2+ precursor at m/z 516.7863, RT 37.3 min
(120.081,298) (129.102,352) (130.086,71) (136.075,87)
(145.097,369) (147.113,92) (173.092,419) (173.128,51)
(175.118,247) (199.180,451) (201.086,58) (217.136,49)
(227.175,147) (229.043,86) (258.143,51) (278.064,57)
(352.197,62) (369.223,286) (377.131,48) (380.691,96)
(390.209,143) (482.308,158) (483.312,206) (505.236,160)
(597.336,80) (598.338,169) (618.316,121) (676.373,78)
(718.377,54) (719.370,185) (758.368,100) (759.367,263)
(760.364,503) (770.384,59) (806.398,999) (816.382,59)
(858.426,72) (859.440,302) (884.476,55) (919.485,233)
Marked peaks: y7 = 806.40, a2 = 199.18, y1 = 175.12, y8 = 919.49, y6 = 719.37, y4 = 505.24, b2 = 227.18, y3 = 390.21, y5 = 618.32
Best candidate: ILSTIDSQR
Assignment confidence: secure, 99%
PTMs: none; Formula: C43H77N13O16; Calculated monoisotopic mass: 1031.5611 Da; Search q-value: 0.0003; From protein: UPF0606 protein KIAA1549L (KIAA1549L, Q6ZVL6); Residues: 1148-1156; Taxon: Homo sapiens; Residues whose order the peaks leave open: S7-Q8

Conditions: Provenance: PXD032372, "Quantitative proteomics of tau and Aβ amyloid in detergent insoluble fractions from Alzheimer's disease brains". The sample is from Homo sapiens. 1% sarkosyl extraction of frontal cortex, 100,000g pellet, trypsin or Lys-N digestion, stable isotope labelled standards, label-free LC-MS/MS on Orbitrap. The sample: material: frontal cortex; clinical group: Alzheimer's disease. The peptides result from digestion with trypsin. Tandem mass spectra were obtained on Orbitrap Eclipse by means of HCD fragmentation.